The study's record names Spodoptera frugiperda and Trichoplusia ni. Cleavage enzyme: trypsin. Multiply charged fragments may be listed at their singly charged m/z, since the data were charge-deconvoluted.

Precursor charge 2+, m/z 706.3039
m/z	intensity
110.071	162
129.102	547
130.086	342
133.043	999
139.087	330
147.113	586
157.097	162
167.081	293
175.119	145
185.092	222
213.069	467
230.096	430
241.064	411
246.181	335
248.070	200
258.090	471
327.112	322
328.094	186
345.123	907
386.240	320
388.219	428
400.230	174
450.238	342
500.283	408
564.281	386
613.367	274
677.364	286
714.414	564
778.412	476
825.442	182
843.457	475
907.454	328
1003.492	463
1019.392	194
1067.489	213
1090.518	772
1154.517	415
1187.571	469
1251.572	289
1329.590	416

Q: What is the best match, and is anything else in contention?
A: C(cam)PSC(cam)ETLNGM(ox)VK [99%]

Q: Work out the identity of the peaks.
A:
a1 133.043
b3 345.123
y10-64 1090.518
y1 147.113
y7-64 714.414
y1-18 129.102
y7 778.412
y8-64 843.457
b2 258.090
y11-64 1187.571
y9-64 1003.492
a2 230.096
y10 1154.517
y5-64 500.283
y5 564.281
y1-17 130.086
y4 450.238
y2 246.181
y8 907.454
b3-18 327.112
y4-64 386.240
int PS-18 167.081
y11 1251.572
y6 677.364
y6-64 613.367
int PS 185.092
y9 1067.489
int SC(cam) 248.070
b9 1019.392
int PS-28 157.097

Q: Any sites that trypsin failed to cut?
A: The peptide contains none.

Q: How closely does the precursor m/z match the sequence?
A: The m/z should be 706.3044 in theory, so the error is -0.6 ppm.